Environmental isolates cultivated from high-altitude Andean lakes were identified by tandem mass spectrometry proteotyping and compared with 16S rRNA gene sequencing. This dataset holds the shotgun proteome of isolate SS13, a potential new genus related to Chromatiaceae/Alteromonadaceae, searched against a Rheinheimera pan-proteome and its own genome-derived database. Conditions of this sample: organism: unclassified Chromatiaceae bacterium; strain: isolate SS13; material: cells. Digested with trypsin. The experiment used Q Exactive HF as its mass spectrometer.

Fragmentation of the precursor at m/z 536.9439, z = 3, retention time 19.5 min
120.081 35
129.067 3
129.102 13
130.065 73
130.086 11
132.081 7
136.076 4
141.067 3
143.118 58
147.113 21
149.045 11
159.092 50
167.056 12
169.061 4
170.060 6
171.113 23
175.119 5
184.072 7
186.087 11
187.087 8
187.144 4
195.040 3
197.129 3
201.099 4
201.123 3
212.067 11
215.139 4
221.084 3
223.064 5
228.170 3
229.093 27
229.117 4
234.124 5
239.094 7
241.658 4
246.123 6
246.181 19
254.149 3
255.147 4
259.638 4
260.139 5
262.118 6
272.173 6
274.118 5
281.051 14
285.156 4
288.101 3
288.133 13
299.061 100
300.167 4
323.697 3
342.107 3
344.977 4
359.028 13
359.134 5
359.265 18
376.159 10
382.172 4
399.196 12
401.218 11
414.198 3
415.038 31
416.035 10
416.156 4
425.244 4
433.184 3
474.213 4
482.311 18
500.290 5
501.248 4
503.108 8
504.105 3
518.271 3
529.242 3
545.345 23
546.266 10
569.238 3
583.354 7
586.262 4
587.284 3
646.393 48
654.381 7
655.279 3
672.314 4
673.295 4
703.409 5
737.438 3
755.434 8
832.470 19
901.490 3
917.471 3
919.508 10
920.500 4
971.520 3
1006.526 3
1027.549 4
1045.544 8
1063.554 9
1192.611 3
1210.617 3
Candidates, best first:
  AVNNFGSSWTWLVK | 99%
Modifications: none
Intensity explained: 45%
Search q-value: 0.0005
Residues whose order the peaks leave open: A1-V2
Ion assignments: y1 +K 147.113 | y2 +V 246.181 | y3 +L 359.265 | y4 +W 545.345 | y5 +T 646.393 | y5²⁺ 323.697 | y6 +W 832.470 | y7 +S 919.508 | y8 +S 1006.526 | y9 +G 1063.554 | y10 +F 1210.617 | b2 +AV 171.113 | b3 +N 285.156 | b4 +N 399.196 | b5 +F 546.266 | y1-H2O 129.102 | y1-NH3 130.086 | y2-H2O 228.170 | y7-H2O 901.490 | y9-H2O 1045.544 | y10-H2O 1192.611 | b4-NH3 382.172 | b5-NH3 529.242 | b6-NH3 586.262 | b7-H2O 672.314 | b7-NH3 673.295 | a2 143.118 | a5 518.271 | int(NNF) 376.159 | int(TWL) 401.218 | int(NNFG) 433.184 | int(WTW) 474.213 | int(TWLV) 500.290 | F immonium 120.081 | W immonium 159.092